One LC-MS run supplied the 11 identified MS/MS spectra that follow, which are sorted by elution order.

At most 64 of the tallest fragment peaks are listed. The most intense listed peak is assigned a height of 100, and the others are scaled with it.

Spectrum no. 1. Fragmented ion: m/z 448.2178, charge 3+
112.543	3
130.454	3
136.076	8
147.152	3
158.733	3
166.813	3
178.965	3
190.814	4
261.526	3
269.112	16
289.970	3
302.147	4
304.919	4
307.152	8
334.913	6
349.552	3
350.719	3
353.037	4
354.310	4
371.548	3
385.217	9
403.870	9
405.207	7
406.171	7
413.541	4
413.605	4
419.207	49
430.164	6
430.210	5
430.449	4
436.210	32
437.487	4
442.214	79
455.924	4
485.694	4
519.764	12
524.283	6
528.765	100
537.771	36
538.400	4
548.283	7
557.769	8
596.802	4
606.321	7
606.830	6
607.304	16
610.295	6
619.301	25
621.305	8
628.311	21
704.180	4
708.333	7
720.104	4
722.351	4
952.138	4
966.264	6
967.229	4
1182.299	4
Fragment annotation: {"269.112": "y2", "406.171": "y3", "621.305": "y5", "708.333": "y6", "557.769": "y9++", "607.304": "y10++", "405.207": "y10+++", "385.217": "b3", "548.283": "b4", "722.351": "b6", "537.771": "b9++", "619.301": "b10++", "302.147": "y5-H2O++", "528.765": "b9-H2O++", "610.295": "b10-H2O++", "442.214": "p-H2O+++", "136.076": "imm. Y"}
Candidates, best first:
1. (ac)-SVRYSSSKHYS	99%
Monoisotopic mass: 1341.6313 Da; Precursor error: +0.2 ppm; Bonds covered: 9 of 10; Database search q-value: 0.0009

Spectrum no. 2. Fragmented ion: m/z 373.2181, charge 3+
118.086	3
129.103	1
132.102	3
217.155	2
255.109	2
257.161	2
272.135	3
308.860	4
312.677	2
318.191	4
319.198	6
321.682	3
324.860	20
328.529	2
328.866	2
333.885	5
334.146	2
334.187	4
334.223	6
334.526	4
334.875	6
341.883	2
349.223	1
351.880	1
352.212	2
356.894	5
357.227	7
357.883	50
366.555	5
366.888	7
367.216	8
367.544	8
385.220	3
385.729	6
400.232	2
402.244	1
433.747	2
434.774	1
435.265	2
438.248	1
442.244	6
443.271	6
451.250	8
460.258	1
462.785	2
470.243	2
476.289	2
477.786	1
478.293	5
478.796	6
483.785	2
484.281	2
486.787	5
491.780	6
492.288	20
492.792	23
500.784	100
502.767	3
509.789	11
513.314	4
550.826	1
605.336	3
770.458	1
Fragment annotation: {"118.086": "y1", "217.155": "y2", "476.289": "y4", "605.336": "y5", "367.216": "y6++", "334.875": "y8+++", "272.135": "b2", "385.220": "b3", "513.314": "b4", "257.161": "b4++", "321.682": "b5++", "770.458": "b6", "385.729": "b6++", "451.250": "b7++", "500.784": "b8++", "255.109": "b2-NH3", "312.677": "b5-H2O++", "442.244": "b7-H2O++", "491.780": "b8-H2O++", "357.227": "a3", "367.544": "p-NH3+++"}
Candidates, best first:
1. DRLKEKMVV	99%
Monoisotopic mass: 1116.6325 Da; Precursor error: -0.0 ppm; Bonds covered: 8 of 8; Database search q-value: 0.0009

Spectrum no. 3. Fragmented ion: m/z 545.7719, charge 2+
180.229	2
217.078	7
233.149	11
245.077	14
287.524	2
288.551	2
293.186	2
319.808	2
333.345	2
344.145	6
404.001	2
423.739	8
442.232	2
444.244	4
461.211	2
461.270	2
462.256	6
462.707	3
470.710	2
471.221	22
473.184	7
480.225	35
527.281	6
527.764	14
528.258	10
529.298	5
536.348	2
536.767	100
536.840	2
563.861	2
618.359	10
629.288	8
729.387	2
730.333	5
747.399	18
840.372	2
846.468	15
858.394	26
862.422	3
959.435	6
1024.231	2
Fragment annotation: {"233.149": "y2", "462.256": "y4", "618.359": "y5", "747.399": "y6", "846.468": "y7", "423.739": "y7++", "245.077": "b2", "344.145": "b3", "473.184": "b4", "629.288": "b5", "730.333": "b6", "858.394": "b7", "959.435": "b8", "480.225": "b8++", "444.244": "y4-H2O", "729.387": "y6-H2O", "471.221": "b8-H2O++", "217.078": "a2", "536.767": "p-H2O++"}
Candidates, best first:
1. DEVERTQTL	99%
Monoisotopic mass: 1089.5302 Da; Precursor error: -0.9 ppm; Bonds covered: 7 of 8; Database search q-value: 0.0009

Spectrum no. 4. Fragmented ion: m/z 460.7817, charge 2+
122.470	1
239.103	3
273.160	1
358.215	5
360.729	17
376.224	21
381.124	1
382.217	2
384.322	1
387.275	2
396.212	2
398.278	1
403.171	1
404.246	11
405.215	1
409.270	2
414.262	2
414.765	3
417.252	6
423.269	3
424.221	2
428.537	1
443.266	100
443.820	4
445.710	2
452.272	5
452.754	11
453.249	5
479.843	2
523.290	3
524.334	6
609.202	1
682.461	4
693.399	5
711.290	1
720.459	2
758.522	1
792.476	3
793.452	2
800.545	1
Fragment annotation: {"239.103": "y2", "424.221": "y4", "523.290": "y5", "693.399": "y7", "792.476": "y8", "398.278": "b4", "682.461": "b7", "423.269": "b8++", "414.262": "b8-H2O++", "452.272": "p-NH3++"}
Candidates, best first:
1. KVGIVGKYG	90%
Monoisotopic mass: 919.5491 Da; Precursor error: -0.3 ppm; Bonds covered: 6 of 8; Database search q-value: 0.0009

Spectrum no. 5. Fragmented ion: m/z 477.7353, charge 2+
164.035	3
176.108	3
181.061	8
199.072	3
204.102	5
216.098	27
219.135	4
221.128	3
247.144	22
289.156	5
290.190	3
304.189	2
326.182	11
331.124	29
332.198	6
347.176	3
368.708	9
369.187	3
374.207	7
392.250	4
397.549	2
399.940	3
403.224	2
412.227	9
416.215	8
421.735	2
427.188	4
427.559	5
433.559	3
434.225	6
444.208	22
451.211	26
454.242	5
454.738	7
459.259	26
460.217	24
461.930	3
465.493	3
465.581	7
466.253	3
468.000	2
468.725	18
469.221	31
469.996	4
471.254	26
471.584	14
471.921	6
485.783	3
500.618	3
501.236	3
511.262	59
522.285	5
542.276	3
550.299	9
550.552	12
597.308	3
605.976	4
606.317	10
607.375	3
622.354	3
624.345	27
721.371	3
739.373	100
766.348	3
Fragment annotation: {"326.182": "y3", "454.242": "y4", "511.262": "y5", "624.345": "y6", "739.373": "y7", "216.098": "b2", "331.124": "b3", "444.208": "b4", "766.348": "b7", "199.072": "b2-NH3", "416.215": "a4", "468.725": "p-H2O++", "469.221": "p-NH3++"}
Candidates, best first:
1. SQDLGQHGL	99%
Monoisotopic mass: 953.4567 Da; Precursor error: -0.6 ppm; Bonds covered: 6 of 8; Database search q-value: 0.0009

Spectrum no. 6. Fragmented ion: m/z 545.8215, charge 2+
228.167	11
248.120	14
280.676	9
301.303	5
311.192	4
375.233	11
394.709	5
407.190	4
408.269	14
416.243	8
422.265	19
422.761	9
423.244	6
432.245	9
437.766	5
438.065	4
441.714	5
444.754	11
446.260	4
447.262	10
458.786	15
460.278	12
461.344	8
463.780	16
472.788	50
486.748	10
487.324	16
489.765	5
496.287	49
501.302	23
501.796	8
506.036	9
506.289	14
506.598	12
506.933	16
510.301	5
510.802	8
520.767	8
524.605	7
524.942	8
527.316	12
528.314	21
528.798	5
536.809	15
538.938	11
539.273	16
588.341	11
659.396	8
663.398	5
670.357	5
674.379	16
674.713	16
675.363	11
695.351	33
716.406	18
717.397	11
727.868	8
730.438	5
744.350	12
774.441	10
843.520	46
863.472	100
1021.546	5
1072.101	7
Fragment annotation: {"248.120": "y3", "432.245": "y5", "588.341": "y6", "716.406": "y7", "863.472": "y8", "496.287": "y9++", "228.167": "b2", "375.233": "b3", "659.396": "b5", "730.438": "b6", "843.520": "b7", "422.265": "b7++", "472.788": "b8++", "501.302": "b9++", "463.780": "b8-H2O++", "536.809": "p-H2O++"}
Candidates, best first:
1. VKFQRAITGA	99%
Monoisotopic mass: 1089.6295 Da; Precursor error: -0.9 ppm; Bonds covered: 9 of 9; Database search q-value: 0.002

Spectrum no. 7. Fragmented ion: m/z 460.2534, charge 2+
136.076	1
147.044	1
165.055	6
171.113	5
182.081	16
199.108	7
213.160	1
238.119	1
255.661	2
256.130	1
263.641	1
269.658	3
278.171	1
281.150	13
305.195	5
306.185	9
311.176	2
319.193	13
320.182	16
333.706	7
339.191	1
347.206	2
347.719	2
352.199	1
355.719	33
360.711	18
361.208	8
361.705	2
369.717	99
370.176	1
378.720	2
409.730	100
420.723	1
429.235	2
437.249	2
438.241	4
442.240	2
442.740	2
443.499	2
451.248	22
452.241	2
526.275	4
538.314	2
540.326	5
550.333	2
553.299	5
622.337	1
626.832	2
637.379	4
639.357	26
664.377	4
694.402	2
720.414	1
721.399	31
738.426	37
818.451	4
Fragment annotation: {"182.081": "y1", "281.150": "y2", "550.333": "y4", "664.377": "y5", "721.399": "y6", "818.451": "y7", "409.730": "y7++", "199.108": "b2", "256.130": "b3", "370.176": "b4", "526.275": "b5", "263.641": "b5++", "639.357": "b6", "320.182": "b6++", "738.426": "b7", "369.717": "b7++", "238.119": "b3-H2O", "622.337": "b6-NH3", "311.176": "b6-H2O++", "720.414": "b7-H2O", "360.711": "b7-H2O++", "171.113": "a2", "451.248": "p-H2O++", "213.160": "int. IV", "538.314": "int. PGNRI", "637.379": "int. PGNRIV", "136.076": "imm. Y"}
Candidates, best first:
1. TPGNRIVY	99%
Monoisotopic mass: 918.4923 Da; Precursor error: -0.1 ppm; Bonds covered: 7 of 7; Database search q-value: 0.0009

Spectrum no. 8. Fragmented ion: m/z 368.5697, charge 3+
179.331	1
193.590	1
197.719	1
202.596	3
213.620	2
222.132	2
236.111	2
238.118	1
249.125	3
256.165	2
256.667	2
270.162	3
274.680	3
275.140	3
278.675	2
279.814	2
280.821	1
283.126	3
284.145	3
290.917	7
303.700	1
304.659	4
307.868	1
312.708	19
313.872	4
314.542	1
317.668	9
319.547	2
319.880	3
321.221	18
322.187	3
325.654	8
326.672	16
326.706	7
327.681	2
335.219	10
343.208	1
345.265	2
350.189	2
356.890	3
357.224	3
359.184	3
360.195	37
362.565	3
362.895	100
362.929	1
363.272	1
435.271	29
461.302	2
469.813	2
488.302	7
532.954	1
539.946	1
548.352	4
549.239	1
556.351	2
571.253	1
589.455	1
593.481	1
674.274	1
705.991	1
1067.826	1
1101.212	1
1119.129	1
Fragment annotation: {"322.187": "y2", "435.271": "y3", "548.352": "y4", "274.680": "y4++", "488.302": "y8++", "222.132": "b4++", "556.351": "b5", "278.675": "b5++", "335.219": "b6++", "469.813": "b8++", "213.620": "b4-NH3++", "270.162": "b5-NH3++", "326.706": "b6-NH3++", "461.302": "b8-NH3++", "362.565": "p-H2O+++", "362.895": "p-NH3+++"}
Candidates, best first:
1. KAKDLILRF	99%
Monoisotopic mass: 1102.6863 Da; Precursor error: +0.9 ppm; Bonds covered: 6 of 8; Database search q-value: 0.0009

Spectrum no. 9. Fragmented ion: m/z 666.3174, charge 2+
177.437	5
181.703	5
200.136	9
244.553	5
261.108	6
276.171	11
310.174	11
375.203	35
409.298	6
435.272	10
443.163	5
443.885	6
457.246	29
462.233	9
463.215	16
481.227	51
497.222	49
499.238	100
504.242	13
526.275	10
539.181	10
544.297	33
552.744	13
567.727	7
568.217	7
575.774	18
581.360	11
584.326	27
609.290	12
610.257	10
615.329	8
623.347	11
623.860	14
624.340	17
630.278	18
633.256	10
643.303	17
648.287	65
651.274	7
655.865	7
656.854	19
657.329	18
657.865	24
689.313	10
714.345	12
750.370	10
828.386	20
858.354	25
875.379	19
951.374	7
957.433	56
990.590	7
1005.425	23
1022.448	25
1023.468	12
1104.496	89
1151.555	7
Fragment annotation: {"310.174": "y2", "457.246": "y3", "643.303": "y5", "714.345": "y6", "828.386": "y7", "957.433": "y8", "1104.496": "y9", "552.744": "y9++", "609.290": "y10++", "375.203": "b3", "504.242": "b4", "689.313": "b6", "875.379": "b8", "1022.448": "b9", "575.774": "b10++", "858.354": "b8-NH3", "1005.425": "b9-NH3", "200.136": "a2", "462.233": "int. GEFK"}
Candidates, best first:
1. NLFENAGEFKY	99%
Monoisotopic mass: 1330.6194 Da; Precursor error: +0.7 ppm; Bonds covered: 9 of 10; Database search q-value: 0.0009

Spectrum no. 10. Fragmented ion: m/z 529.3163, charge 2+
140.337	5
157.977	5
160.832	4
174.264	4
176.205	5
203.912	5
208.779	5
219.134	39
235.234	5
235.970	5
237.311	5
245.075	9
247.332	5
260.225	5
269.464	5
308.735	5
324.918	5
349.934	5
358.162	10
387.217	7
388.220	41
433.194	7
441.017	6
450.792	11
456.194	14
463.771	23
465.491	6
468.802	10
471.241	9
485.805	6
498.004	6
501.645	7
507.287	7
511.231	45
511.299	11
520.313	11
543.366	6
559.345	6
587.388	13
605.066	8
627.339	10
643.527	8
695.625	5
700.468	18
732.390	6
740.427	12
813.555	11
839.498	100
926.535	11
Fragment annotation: {"219.134": "y2", "587.388": "y5", "700.468": "y6", "813.555": "y7", "245.075": "b2", "358.162": "b3", "471.241": "b4", "627.339": "b5", "740.427": "b6", "839.498": "b7", "926.535": "b8", "463.771": "b8++", "520.313": "p-H2O++"}
Candidates, best first:
1. DELLRIVSI	99%
Monoisotopic mass: 1056.6179 Da; Precursor error: +0.1 ppm; Bonds covered: 7 of 8; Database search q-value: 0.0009

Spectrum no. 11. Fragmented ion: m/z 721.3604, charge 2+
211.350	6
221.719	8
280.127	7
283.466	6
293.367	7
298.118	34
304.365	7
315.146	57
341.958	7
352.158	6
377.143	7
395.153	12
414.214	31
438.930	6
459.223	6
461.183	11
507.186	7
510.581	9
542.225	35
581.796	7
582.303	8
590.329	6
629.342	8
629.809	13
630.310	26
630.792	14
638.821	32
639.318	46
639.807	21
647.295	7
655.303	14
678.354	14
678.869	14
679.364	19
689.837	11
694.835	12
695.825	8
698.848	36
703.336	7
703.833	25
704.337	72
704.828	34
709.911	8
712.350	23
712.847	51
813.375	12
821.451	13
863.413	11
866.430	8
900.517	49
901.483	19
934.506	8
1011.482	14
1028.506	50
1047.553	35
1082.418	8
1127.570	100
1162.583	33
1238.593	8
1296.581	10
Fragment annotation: {"280.127": "y2", "395.153": "y3", "542.225": "y4", "655.303": "y5", "813.375": "y7", "1028.506": "y9", "1127.570": "y10", "315.146": "b2", "414.214": "b3", "629.342": "b5", "1047.553": "b9", "1162.583": "b10", "581.796": "b10++", "638.821": "b11++", "377.143": "y3-H2O", "1011.482": "y9-NH3", "1238.593": "y11-NH3", "298.118": "b2-NH3", "629.809": "b11-H2O++", "630.310": "b11-NH3++", "712.350": "p-H2O++", "712.847": "p-NH3++", "582.303": "b10++ isotope", "639.318": "b11++ isotope"}
Candidates, best first:
1. WQVKSGTIFDNF	99%
Monoisotopic mass: 1440.7038 Da; Precursor error: +1.7 ppm; Bonds covered: 8 of 11; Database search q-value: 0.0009

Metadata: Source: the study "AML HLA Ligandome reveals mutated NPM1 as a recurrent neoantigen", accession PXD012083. Source organism: Homo sapiens. Sample details: material: peripheral blood mononuclear cells; clinical group: acute myeloid leukemia; extract: HLA-bound peptides (immunoprecipitation). Undigested sample; no protease applied. MS/MS fragmentation: CID.